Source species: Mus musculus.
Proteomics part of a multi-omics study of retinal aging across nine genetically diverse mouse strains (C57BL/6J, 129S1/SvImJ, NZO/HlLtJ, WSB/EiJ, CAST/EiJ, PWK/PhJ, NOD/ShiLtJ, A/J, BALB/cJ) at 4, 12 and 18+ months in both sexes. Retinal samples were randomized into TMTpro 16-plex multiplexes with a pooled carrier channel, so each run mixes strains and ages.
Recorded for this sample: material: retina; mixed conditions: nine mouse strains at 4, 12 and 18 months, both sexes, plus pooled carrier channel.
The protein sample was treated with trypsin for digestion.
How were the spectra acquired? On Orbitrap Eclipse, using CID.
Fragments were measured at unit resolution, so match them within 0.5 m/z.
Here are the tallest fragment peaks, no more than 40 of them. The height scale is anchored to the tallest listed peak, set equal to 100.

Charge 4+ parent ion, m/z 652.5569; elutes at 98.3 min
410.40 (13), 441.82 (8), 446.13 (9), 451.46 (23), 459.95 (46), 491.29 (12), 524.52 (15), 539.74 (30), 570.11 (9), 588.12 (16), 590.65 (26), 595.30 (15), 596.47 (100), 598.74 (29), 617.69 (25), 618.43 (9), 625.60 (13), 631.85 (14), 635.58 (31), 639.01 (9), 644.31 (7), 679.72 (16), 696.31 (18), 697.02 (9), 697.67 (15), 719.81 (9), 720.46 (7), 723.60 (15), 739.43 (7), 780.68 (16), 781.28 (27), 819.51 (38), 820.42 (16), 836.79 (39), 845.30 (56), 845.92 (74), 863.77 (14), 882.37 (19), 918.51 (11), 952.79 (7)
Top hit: (+304.21)-WVNDVEDSYGQQWTYEQR 99%
PTMs: a TMTpro tag on the N-terminus | Formula: C110[13C]7H164N28[15N]2O38 | Precursor error: -0.5 ppm | Backbone bonds with an ion: 11 of 17 | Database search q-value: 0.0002 | Protein: Sodium/potassium-transporting ATPase subunit alpha-1 (Atp1a1, Q8VDN2) | Residues: 894-911 | Protein's organism: Mus musculus | Stretches of unproven order: V2-N3, G10-Q12, Y15-R18
Labelled peaks:
410.40 13 ?
441.82 8 y6++
446.13 9 ?
451.46 23 ?
459.95 46 b5++
491.29 12 b1+
524.52 15 ?
539.74 30 ?
570.11 9 ?
588.12 16 ?
590.65 26 ?
595.30 15 y4+
596.47 100 ?
598.74 29 y9++
617.69 25 ?
618.43 9 ?
625.60 13 ?
631.85 14 ?
635.58 31 ?
639.01 9 ?
644.31 7 ?
679.72 16 y10++
696.31 18 y5+
697.02 9 ?
697.67 15 ?
719.81 9 ?
720.46 7 ?
723.60 15 y11++
739.43 7 ?
780.68 16 ?
781.28 27 y12++
819.51 38 b4+
820.42 16 b4+ M+1
836.79 39 ?
845.30 56 y13++
845.92 74 ?
863.77 14 b12++
882.37 19 y6+
918.51 11 b5+
952.79 7 y15++